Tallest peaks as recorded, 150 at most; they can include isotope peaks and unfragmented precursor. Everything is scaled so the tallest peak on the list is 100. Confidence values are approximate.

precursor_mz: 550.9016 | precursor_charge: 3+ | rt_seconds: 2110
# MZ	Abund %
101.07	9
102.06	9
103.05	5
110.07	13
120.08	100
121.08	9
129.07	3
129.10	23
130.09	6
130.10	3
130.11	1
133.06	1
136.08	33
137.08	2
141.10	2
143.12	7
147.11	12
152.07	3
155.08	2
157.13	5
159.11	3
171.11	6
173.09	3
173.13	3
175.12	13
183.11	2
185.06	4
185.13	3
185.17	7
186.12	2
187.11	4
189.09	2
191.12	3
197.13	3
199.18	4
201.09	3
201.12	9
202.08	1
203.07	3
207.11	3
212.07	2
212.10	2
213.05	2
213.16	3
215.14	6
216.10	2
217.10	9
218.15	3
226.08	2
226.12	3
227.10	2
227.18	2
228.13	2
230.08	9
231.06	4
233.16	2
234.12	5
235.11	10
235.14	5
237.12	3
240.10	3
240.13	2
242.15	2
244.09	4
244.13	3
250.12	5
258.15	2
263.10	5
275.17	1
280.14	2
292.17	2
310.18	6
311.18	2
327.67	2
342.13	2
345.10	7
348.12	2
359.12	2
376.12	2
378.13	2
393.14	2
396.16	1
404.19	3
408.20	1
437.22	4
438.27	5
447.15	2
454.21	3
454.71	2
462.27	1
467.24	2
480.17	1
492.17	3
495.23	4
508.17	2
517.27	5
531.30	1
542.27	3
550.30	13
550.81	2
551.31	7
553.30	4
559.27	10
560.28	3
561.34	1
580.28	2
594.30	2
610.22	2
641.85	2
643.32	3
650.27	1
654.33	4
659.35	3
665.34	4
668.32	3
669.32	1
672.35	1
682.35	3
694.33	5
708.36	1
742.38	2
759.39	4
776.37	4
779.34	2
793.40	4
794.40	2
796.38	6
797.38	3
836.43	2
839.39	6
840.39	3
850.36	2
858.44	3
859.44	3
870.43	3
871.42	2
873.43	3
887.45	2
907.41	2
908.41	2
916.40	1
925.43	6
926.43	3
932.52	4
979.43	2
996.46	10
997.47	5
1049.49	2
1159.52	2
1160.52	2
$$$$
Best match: FDDNYAENEDKYK, confident
PTMs: none | Calculated mass: 1649.6845 Da | Mass error: -1.0 ppm | Share of listed intensity explained: 42% | Cleavages seen: 10 of 12 | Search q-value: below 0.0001 | Protein: Pre-mRNA-splicing factor CWC22 homolog (ncm, Q9VJ87) | Protein positions: 644-656 | Organism: Drosophila melanogaster | Precursor neutral mass: 1649.683 Da | Order not fixed by the main ion series: F1-D2, N8-E9
What each peak is: 102.06 (E immonium); 120.08 (F immonium); 121.08 (F immonium isotope); 129.10 (y1-H2O); 130.09 (y1-NH3); 130.11 (y1-H2O isotope); 136.08 (Y immonium); 137.08 (Y immonium isotope); 147.11 (y1); 235.11 (a2); 263.10 (b2); 292.17 (y2-H2O); 310.18 (y2); 345.10 (int. DDN); 359.12 (int. NED); 378.13 (b3); 393.14 (int. DNY); 438.27 (y3); 454.21 (y7-H2O²⁺); 492.17 (b4); 508.17 (int. DDNY); 553.30 (y4); 796.38 (y6); 797.38 (y6 isotope); 907.41 (y7-H2O); 908.41 (y7-H2O isotope); 925.43 (y7); 926.43 (y7 isotope); 979.43 (y8-NH3); 996.46 (y8); 997.47 (y8 isotope); 1159.52 (y9); 1160.52 (y9 isotope)

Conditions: Source species: Drosophila melanogaster. Proteolytic enzyme: trypsin. Run on Q Exactive, fragmented with HCD.